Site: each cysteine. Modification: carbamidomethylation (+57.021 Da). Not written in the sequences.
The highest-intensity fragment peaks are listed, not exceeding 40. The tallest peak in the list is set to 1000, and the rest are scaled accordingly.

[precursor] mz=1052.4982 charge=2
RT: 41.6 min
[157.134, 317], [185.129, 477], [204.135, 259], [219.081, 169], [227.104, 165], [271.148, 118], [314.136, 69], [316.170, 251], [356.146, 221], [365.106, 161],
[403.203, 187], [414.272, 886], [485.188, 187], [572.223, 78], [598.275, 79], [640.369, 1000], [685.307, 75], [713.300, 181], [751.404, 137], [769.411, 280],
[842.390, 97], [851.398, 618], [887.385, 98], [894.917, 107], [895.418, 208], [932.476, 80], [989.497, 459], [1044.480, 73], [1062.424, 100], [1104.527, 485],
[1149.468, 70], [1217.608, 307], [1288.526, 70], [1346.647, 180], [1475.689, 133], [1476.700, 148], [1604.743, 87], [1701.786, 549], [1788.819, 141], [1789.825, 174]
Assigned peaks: y2 (204.135); y4 (414.272); y6 (640.369); y7 (769.411); y8 (932.476); y9 (989.497); y10 (1104.527); y11 (1217.608); y12 (1346.647); y13 (1475.689); y14 (1604.743); y15 (1701.786); y15^2 (851.398); y16 (1788.819); y16^2 (894.917); b2 (185.129); b3 (316.170); b4 (403.203); b8 (887.385); y7-H2O (751.404); y15-H2O^2 (842.390); a2 (157.134); internal MS (219.081); internal PE (227.104); internal SPE (314.136); internal PEE (356.146); internal PEEE (485.188); internal PEEEL (598.275); internal PEEELD (713.300); y16^2+i (895.418); y13+i (1476.700); y16+i (1789.825)
First choice: AIMSPEEELDGYEPEPLGK
Estimated probability: 99%
Other contenders: -
Modified residues: none
Molecular formula: C92H142N20O34S
Error: +4.8 ppm
Bond coverage: 14 of 18
Stretches of unproven order: A1-I2, P14-E15, P16-L17, G18-K19

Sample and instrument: Derived from Homo sapiens. Ions fragmented via HCD.